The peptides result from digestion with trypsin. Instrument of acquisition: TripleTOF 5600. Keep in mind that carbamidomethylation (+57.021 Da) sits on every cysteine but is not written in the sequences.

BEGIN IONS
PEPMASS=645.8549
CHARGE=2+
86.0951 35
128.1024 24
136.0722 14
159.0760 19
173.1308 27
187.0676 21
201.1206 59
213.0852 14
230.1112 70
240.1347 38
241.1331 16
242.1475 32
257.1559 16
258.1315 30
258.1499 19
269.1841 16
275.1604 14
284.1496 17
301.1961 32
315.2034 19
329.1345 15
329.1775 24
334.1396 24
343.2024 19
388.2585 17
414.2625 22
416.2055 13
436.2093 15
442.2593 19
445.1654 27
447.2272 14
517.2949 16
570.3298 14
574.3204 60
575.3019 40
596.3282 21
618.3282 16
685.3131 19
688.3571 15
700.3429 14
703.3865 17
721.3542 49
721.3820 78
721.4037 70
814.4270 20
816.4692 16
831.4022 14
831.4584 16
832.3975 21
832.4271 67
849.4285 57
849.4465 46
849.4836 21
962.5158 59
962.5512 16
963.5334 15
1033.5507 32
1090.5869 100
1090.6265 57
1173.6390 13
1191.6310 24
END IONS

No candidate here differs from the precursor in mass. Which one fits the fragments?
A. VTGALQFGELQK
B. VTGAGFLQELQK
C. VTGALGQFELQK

Answer: A

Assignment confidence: near certain, 99%
Matched peaks: {"86.10": "Imm-L/I", "159.08": "int(TG)", "173.13": "a2", "201.12": "b2", "230.11": "int(TGA)", "240.13": "b3-H2O", "242.15": "int(LQ)", "258.15": "b3", "329.18": "b4", "334.14": "int(FGE)", "388.26": "y3", "442.26": "b5", "517.29": "y4", "570.33": "b6", "574.32": "y5", "596.33": "y11++", "703.39": "y6-H2O", "721.38": "y6", "832.43": "y7-NH3", "849.45": "y7", "962.52": "y8", "1033.55": "y9", "1090.59": "y10", "1173.64": "y11-H2O", "1191.63": "y11"}